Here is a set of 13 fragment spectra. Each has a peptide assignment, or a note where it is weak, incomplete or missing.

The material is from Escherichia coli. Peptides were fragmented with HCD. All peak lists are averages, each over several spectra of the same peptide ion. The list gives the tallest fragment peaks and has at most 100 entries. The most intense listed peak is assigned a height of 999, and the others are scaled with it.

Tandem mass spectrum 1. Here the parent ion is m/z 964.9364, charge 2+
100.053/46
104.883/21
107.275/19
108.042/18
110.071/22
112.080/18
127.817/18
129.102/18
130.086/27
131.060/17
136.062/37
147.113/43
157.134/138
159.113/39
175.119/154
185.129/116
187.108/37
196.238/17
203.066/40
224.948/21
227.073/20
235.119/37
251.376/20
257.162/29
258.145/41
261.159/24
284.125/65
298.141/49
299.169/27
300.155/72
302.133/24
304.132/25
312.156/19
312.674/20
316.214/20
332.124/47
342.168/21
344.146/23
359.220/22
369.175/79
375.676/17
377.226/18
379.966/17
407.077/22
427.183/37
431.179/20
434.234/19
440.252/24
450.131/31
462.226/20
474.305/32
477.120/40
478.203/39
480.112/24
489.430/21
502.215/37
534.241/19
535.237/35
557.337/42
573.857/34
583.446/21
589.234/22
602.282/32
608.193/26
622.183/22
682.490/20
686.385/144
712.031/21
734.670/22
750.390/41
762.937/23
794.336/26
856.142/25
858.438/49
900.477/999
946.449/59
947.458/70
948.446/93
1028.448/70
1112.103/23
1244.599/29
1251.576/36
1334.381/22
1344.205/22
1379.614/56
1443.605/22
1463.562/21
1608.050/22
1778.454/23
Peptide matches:
* ALN[+0.9840]SVEASQPHQDQM[+15.9949]EK, probable, 90%
Peak labels: 110.07 H immonium; 129.10 y1-H2O; 130.09 y1-NH3; 147.11 y1; 157.13 a2; 185.13 b2; 258.15 y2-H2O; 300.16 b3; 369.18 b4-H2O; 602.28 y5-CH4SO; 794.34 y6; 1028.45 y8; 1379.61 y12-CH4SO; 1443.61 y12

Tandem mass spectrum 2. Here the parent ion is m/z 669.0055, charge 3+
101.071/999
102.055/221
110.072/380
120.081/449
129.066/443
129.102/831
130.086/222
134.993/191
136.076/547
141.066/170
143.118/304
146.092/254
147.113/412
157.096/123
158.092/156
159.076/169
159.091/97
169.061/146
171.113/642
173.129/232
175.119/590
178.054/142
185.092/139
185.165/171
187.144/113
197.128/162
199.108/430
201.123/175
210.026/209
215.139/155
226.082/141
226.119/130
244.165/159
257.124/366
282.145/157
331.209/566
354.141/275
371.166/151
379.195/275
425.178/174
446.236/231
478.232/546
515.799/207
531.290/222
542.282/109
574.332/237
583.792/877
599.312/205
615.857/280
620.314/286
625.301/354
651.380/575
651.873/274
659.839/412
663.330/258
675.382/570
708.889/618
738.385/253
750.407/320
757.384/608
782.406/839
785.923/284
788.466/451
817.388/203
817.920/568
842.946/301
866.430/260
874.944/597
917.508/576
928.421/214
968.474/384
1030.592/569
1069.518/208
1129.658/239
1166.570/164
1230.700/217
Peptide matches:
* AGQNAM[+15.9949]DATVLEITKDGVR, secure, 99%
Peak labels: 101.07 a2; 102.06 E immonium; 129.07 b2; 129.10 internal-GV-CO; 157.10 internal-GV; 158.09 y1-NH3; 173.13 internal-TV-CO; 175.12 y1; 187.14 internal-IT-CO; 197.13 internal-IT-H2O; 201.12 internal-TV; 215.14 internal-IT; 257.12 b3; 331.21 y3; 354.14 b4-NH3; 371.17 b4; 425.18 b5-NH3; 446.24 y4; 515.80 y9^2+; 574.33 y5; 615.86 y11^2+; 651.38 y12^2+; 651.87 y12^2+ M+1; 663.33 p-NH3^3+; 675.38 y6; 708.89 y13^2+; 750.41 y14-CH4SO^2+; 782.41 y14^2+; 785.92 y15-CH4SO^2+; 788.47 y7; 817.92 y15^2+; 842.95 y16-CH4SO^2+; 874.94 y16^2+; 917.51 y8; 1030.59 y9; 1129.66 y10; 1230.70 y11

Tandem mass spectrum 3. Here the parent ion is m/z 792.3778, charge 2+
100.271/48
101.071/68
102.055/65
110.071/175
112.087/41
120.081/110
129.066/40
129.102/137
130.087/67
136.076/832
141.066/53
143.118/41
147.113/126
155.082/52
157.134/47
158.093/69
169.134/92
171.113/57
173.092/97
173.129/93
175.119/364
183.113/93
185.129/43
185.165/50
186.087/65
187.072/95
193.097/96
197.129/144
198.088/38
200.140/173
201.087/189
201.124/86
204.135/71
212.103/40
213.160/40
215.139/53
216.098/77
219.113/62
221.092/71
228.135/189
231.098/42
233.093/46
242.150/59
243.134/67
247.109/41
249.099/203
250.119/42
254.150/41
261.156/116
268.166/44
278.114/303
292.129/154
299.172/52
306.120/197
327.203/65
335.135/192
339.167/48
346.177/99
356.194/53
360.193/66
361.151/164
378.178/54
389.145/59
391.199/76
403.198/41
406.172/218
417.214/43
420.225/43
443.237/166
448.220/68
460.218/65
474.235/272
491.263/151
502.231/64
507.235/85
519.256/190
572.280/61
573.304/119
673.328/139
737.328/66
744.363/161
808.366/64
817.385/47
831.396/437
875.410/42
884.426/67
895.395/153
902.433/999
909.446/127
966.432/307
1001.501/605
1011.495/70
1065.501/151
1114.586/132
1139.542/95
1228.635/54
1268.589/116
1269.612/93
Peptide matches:
* AGYNLVASATEGQM[+15.9949]R, secure, 99%
Peak labels: 101.07 a2; 102.06 E immonium; 112.09 R-NH3 immonium; 129.07 b2; 136.08 Y immonium; 158.09 y1-NH3; 175.12 y1; 292.13 b3; 327.20 internal-NLV; 335.14 internal-GYN; 378.18 a4; 389.15 b4-NH3; 391.20 internal-YNL; 406.17 b4; 443.24 y4-CH4SO; 448.22 internal-GYNL; 491.26 a5; 502.23 b5-NH3; 507.24 y4; 519.26 b5; 572.28 y5-CH4SO; 673.33 y6-CH4SO; 737.33 y6; 744.36 y7-CH4SO; 808.37 y7; 831.40 y8-CH4SO; 895.40 y8; 902.43 y9-CH4SO; 966.43 y9; 1001.50 y10-CH4SO; 1065.50 y10; 1114.59 y11-CH4SO; 1228.64 y12-CH4SO

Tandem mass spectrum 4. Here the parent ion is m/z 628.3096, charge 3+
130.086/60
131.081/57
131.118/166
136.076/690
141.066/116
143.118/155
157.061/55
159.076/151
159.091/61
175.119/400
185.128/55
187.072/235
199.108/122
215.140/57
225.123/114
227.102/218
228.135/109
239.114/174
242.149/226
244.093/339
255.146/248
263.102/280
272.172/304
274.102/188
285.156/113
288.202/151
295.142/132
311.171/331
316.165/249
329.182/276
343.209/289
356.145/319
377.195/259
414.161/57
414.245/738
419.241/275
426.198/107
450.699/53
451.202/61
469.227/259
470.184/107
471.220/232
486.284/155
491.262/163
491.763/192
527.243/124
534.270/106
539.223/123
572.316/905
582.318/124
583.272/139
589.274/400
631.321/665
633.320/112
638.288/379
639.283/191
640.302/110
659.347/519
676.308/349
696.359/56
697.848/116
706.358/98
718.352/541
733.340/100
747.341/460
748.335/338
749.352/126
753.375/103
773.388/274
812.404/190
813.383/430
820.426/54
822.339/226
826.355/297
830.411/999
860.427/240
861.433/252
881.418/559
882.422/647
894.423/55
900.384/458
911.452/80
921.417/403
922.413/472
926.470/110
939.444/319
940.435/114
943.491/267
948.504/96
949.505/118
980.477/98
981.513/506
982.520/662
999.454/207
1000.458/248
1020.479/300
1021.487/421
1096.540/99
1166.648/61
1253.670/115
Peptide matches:
* ADGIN[+0.9840]PEELLGNSSAAAPR, secure, 99%
Peak labels: 159.08 a2; 175.12 y1; 187.07 b2; 244.09 b3; 255.15 y2-NH3; 272.17 y2; 285.16 internal-LGN; 311.17 internal-AAAP; 343.21 y3; 356.15 internal-PEE; 414.25 y4; 469.23 internal-PEEL; 572.32 y6; 582.32 internal-PEELL; 659.35 y7; 697.85 y14-NH3^2+; 706.36 y14^2+; 773.39 y8; 812.40 y9-H2O; 813.38 y9-NH3; 820.43 y16^2+; 830.41 y9; 922.41 b9-H2O; 926.47 y10-NH3; 940.44 b9; 943.49 y10

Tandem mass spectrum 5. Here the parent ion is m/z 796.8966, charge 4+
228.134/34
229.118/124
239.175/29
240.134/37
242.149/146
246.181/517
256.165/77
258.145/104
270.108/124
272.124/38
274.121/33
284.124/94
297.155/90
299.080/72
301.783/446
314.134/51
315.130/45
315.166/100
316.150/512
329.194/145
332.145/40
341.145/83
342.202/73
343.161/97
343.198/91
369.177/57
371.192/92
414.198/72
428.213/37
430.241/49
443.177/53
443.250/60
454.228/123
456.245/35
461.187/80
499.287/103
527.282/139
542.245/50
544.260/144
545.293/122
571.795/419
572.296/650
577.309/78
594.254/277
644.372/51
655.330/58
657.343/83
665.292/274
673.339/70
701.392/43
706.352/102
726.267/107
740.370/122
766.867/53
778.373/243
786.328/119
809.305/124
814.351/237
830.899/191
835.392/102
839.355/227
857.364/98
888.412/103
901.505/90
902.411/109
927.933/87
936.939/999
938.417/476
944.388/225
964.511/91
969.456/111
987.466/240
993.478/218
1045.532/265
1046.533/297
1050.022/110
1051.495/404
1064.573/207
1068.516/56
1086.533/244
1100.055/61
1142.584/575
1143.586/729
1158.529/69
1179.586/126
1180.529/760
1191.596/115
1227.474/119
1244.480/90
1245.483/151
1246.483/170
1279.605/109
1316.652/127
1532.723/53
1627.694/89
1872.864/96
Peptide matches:
* AIADGVTETEVLLPDGASEHDYSLRPSDVK, secure, 99%
Peak labels: 240.13 internal-GVT-H2O; 246.18 y2; 256.17 b3; 258.15 internal-GVT; 270.11 internal-PDG; 272.12 internal-DGV; 314.13 internal-TET-H2O; 332.15 internal-TET; 341.15 internal-PDGA; 342.20 internal-EVL; 343.16 internal-ADGV; 343.20 y3-H2O; 371.19 b4; 428.21 b5; 443.25 internal-TEVL; 461.19 internal-TETE; 499.29 a6; 527.28 b6; 545.29 y5; 701.39 y6; 766.87 y13^2+; 830.90 y15^2+; 888.41 y16^2+; 901.51 y8; 927.93 y17-H2O^2+; 936.94 y17^2+; 969.46 b10-H2O; 987.47 b10; 993.48 y18^2+; 1050.02 y19^2+; 1064.57 y9; 1068.52 b11-H2O; 1086.53 b11; 1316.65 y11; 1532.72 y13; 1872.86 y17

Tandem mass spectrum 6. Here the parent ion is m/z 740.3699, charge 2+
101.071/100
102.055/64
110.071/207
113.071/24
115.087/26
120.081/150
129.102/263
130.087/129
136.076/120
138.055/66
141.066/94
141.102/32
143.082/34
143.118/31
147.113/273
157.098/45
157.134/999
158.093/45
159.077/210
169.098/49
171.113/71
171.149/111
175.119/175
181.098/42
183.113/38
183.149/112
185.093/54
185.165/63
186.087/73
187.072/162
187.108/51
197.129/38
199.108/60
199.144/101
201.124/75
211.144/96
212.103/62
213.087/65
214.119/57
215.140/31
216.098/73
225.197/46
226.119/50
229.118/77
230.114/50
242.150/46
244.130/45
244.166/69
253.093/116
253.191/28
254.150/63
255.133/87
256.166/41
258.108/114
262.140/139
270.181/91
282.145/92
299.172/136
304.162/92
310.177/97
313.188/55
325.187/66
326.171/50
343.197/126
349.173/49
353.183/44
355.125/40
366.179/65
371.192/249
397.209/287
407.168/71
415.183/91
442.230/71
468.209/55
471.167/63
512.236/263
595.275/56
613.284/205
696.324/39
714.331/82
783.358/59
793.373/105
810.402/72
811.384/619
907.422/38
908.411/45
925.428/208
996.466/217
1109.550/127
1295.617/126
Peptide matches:
* AIN[+0.9840]ALANPTTN[+0.9840]SYK, secure, 99%
Peak labels: 129.10 y1-H2O; 130.09 y1-NH3; 136.08 Y immonium; 147.11 y1; 157.13 a2; 158.09 internal-AN-CO; 159.08 internal-N[+0.9840]A-CO; 171.11 internal-PT-CO; 181.10 internal-PT-H2O; 186.09 internal-AN; 187.07 internal-N[+0.9840]A; 199.11 internal-PT; 201.12 internal-IN[+0.9840]-CO; 212.10 internal-NP; 229.12 internal-IN[+0.9840]; 256.17 internal-ALA; 282.15 b3-H2O; 299.17 internal-LAN; 310.18 y2; 343.20 a4; 353.18 b4-H2O; 371.19 b4; 397.21 y3; 415.18 internal-PTTN[+0.9840]; 512.24 y4; 595.28 y5-H2O; 613.28 y5; 696.32 y6-H2O; 714.33 y6; 793.37 y7-H2O; 811.38 y7; 907.42 y8-H2O; 925.43 y8; 996.47 y9; 1109.55 y10; 1295.62 y12

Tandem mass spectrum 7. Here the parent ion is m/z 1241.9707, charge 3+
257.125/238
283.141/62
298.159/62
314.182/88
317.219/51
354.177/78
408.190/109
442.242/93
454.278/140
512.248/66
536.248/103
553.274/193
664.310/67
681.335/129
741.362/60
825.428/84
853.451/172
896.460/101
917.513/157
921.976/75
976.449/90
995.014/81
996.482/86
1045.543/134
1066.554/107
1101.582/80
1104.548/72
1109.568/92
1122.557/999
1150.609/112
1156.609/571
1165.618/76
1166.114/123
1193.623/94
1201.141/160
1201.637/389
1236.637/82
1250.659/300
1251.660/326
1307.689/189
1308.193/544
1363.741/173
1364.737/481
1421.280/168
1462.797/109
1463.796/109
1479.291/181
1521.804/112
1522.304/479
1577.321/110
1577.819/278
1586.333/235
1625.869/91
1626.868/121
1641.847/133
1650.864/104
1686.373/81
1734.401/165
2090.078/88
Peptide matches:
* AGQPAQQSDLIN[+0.9840]VAQLTAQYYVLKPEAGNAEHAVK, probable, 85%
* AGQPAQQSDLINVAQLTAQ[+0.9840]YYVLKPEAGNAEHAVK, outside chance, 10%
Peak labels, assuming the first: 257.13 b3; 283.14 internal-GQP; 317.22 y3; 354.18 b4; 408.19 b5-NH3; 454.28 y4; 512.25 internal-PAQQS; 536.25 b6-NH3; 553.27 b6; 664.31 b7-NH3; 681.34 b7; 825.43 y8; 896.46 y9; 996.48 b10; 1101.58 y20^2+; 1104.55 y11-H2O; 1109.57 b11; 1122.56 y11; 1156.61 y21-H2O^2+; 1165.62 y21^2+; 1166.11 y21^2+ M+1; 1201.14 y22^2+; 1201.64 y22^2+ M+1; 1250.66 y12; 1251.66 y12 M+1; 1308.19 y24^2+; 1363.74 y13; 1364.74 y25^2+; 1421.28 y26^2+; 1462.80 y14; 1463.80 y14 M+1; 1522.30 y28^2+; 1577.32 y29-H2O^2+; 1577.82 y29-NH3^2+; 1586.33 y29^2+; 1625.87 y15; 1626.87 y15 M+1; 1641.85 y30-NH3^2+; 1734.40 y32^2+

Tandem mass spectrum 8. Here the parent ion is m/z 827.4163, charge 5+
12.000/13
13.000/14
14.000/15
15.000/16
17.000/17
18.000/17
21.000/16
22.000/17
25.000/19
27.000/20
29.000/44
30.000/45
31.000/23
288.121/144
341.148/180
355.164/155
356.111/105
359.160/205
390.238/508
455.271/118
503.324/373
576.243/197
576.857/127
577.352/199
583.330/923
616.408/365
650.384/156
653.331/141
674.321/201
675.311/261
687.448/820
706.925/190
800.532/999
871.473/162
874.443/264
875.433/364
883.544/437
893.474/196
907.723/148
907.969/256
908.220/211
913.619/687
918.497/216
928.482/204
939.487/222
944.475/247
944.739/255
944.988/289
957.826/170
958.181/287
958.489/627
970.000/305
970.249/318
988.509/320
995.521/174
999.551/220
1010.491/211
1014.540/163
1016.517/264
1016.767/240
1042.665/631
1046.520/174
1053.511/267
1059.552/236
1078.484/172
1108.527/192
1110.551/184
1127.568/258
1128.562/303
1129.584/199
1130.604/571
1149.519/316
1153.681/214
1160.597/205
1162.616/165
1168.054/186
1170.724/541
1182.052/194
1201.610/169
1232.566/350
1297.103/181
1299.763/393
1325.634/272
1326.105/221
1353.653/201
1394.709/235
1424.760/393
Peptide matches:
* AGETFGEEKEAIFEGHIM[+15.9949]LLEDEELEQEIIALIKDK, probable, 90%
Peak labels: 288.12 internal-GET; 341.15 b4-H2O; 359.16 b4; 390.24 y3; 503.32 y4; 576.86 y10-H2O^2+; 577.35 y10-NH3^2+; 616.41 y5; 650.38 y11^2+; 687.45 y6; 706.93 y12^2+; 800.53 y7; 893.47 y15^2+; 913.62 y8; 957.83 y24^3+; 995.52 y25^3+; 1014.54 y17^2+; 1042.67 y9; 1053.51 b19^2+; 1078.48 b10; 1149.52 b11; 1153.68 y10-NH3; 1170.72 y10; 1299.76 y11

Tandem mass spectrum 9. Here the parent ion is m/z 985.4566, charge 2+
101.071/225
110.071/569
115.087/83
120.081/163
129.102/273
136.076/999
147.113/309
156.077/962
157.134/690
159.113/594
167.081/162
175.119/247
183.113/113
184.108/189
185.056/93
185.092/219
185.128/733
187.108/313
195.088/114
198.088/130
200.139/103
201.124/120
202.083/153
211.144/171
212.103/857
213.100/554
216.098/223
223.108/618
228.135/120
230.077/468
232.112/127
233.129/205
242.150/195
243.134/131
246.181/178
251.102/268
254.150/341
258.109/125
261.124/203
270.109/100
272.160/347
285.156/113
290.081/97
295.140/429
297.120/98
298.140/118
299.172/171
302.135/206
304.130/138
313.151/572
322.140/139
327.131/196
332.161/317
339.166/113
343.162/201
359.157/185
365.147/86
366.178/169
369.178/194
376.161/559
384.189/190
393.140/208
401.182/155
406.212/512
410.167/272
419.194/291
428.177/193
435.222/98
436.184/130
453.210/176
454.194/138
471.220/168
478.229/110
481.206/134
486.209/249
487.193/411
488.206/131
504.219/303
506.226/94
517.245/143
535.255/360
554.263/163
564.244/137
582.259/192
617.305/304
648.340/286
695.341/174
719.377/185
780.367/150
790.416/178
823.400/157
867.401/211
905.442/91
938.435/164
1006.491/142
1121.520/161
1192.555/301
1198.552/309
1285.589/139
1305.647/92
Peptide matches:
* ALSYN[+0.9840]N[+0.9840]IADTDAALEC[+57.0215]VK, secure, 99%
Peak labels: 129.10 y1-H2O; 136.08 Y immonium; 147.11 y1; 157.13 a2; 185.13 b2; 246.18 y2; 254.15 b3-H2O; 258.11 internal-DAA; 272.16 b3; 359.16 internal-TDAA; 406.21 y3; 435.22 b4; 517.25 y4-H2O; 535.26 y4; 648.34 y5; 719.38 y6; 790.42 y7; 905.44 y8; 1006.49 y9; 1121.52 y10; 1192.56 y11; 1305.65 y12

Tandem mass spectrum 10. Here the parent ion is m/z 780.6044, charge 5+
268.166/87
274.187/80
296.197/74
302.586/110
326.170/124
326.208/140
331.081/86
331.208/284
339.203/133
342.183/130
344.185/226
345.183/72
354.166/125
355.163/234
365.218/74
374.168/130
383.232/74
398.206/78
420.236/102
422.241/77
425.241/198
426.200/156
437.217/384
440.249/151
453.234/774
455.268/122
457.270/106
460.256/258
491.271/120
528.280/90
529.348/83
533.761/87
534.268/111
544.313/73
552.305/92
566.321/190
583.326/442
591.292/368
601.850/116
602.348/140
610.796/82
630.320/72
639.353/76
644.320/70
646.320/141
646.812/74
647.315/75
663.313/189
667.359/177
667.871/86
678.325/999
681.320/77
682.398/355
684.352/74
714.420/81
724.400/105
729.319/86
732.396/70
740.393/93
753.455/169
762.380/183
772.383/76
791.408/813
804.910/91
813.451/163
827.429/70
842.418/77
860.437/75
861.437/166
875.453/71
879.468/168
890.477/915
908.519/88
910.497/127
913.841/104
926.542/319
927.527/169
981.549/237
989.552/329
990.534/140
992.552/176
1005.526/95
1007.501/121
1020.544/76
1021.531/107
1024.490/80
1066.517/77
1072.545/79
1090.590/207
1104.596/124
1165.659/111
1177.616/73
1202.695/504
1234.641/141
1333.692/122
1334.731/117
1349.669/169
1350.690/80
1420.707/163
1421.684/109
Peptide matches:
* ALPTYGPLLPAAVTSANPQEATAMLADGSTVVLSMEGVR, probable, 90%
Peak labels: 268.17 internal-GPL; 274.19 y2; 331.21 y3; 339.20 internal-PAAV; 355.16 internal-PQE; 365.22 b4-H2O; 374.17 internal-TSAN; 383.23 b4; 426.20 internal-PQEA; 440.25 internal-PAAVT; 460.26 y4; 528.28 b5-H2O; 591.29 y5; 678.33 y6; 791.41 y7; 813.45 b8; 890.48 y8; 908.52 b9-H2O; 926.54 b9; 989.55 y9; 1090.59 y10; 1165.66 b12; 1177.62 y11; 1234.64 y12; 1349.67 y13; 1350.69 y13 M+1; 1420.71 y14

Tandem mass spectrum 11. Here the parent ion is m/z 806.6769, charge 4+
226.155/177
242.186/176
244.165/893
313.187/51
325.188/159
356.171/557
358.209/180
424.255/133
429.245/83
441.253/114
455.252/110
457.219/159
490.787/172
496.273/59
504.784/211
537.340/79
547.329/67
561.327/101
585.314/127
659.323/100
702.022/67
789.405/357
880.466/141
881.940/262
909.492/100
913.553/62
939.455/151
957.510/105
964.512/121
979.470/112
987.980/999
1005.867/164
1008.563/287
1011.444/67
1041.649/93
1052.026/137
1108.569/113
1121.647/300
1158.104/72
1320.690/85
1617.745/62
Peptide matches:
* AHFTKPNIVIKPN[+0.9840]ANSRPTGDTTGYLANPK, uncertain, 60%
* AHFTKPNIVIKPNAN[+0.9840]SRPTGDTTGYLANPK, uncertain, 40%
Peak labels, assuming the first: 226.16 y2-H2O; 242.19 internal-IK; 244.17 y2; 325.19 internal-PNI; 356.17 b3; 358.21 y3; 424.26 internal-PNIV; 429.25 y4; 441.25 internal-TKPN; 455.25 b8^2+; 457.22 b4; 496.27 b9-NH3^2+; 504.78 b9^2+; 537.34 internal-PNIVI; 561.33 b10^2+; 585.31 b5; 659.32 y13-NH3^2+; 789.41 y15^2+; 880.47 y25^3+; 881.94 y17^2+; 909.49 b8; 939.46 y18^2+; 964.51 y9; 979.47 y19-NH3^2+; 987.98 y19^2+; 1005.87 y28^3+; 1008.56 b9; 1052.03 y20^2+; 1108.57 y21^2+; 1121.65 b10; 1158.10 y22^2+

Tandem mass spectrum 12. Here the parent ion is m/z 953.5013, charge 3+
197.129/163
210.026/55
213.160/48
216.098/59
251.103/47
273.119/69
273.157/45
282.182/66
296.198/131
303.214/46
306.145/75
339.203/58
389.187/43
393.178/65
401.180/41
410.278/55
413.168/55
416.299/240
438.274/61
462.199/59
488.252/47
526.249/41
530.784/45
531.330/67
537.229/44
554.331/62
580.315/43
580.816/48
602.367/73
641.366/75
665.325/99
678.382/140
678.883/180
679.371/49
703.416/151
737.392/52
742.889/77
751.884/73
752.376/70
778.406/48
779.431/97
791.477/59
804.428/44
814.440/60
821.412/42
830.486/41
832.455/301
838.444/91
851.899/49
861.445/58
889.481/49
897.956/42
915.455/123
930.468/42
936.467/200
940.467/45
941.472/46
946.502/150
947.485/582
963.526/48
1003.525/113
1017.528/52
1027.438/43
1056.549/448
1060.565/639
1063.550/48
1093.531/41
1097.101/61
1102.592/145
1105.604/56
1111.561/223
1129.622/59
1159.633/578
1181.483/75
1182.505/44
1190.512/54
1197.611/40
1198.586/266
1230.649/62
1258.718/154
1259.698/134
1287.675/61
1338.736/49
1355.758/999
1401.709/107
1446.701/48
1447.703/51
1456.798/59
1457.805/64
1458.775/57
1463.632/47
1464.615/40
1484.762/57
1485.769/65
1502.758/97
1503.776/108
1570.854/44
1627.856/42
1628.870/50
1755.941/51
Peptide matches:
* AAYSSGKPAIGVGAGN[+0.9840]TPVVIDETADIKR, secure, 99%
Peak labels: 197.13 internal-PV; 213.16 internal-VI; 251.10 internal-YS; 273.16 internal-SGK; 282.18 internal-PAI; 296.20 internal-PVV; 303.21 y2; 306.15 b3; 339.20 internal-PAIG; 393.18 b4; 410.28 internal-KPAI; 416.30 y3; 438.27 internal-PAIGV; 462.20 b5-H2O; 530.78 y9^2+; 531.33 y4; 537.23 b6; 580.32 b13^2+; 580.82 b13^2+ M+1; 602.37 y5; 665.33 b7; 678.38 y12^2+; 678.88 y12^2+ M+1; 703.42 y6; 752.38 b17^2+; 814.44 y7-H2O; 832.46 y7; 930.47 y8-NH3; 946.50 b10; 947.49 y8; 1003.53 b11; 1060.57 y9; 1102.59 b12; 1159.63 b13; 1230.65 b14; 1258.72 y11; 1287.68 b15; 1338.74 y12-NH3; 1355.76 y12; 1456.80 y13; 1457.81 y13 M+1; 1503.78 b17; 1628.87 y15

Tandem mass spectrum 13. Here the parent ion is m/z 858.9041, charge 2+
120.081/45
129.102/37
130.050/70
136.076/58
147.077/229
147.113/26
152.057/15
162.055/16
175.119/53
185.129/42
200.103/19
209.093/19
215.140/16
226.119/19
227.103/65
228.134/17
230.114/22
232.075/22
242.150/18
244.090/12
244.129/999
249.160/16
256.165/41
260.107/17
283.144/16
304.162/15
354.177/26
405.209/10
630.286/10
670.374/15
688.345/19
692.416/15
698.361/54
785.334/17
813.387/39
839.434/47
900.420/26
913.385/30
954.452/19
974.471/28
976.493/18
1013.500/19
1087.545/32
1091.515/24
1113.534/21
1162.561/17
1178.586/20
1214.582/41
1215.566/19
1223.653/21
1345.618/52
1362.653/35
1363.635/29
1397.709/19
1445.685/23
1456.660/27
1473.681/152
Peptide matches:
* AGLGYVHN[+0.9840]SLSNMQPQ, secure, 98%
Peak labels: 130.05 y1-NH3; 136.08 Y immonium; 147.08 y1; 226.12 y2-H2O; 227.10 y2-NH3; 228.13 internal-GLG; 242.15 b3; 244.13 y2; 260.11 internal-MQ; 354.18 y3-H2O; 670.37 a7; 698.36 b7; 813.39 b8; 900.42 b9; 1013.50 b10; 1214.58 b12; 1215.57 b12 M+1; 1345.62 b13; 1445.69 a14; 1456.66 b14-NH3; 1473.68 b14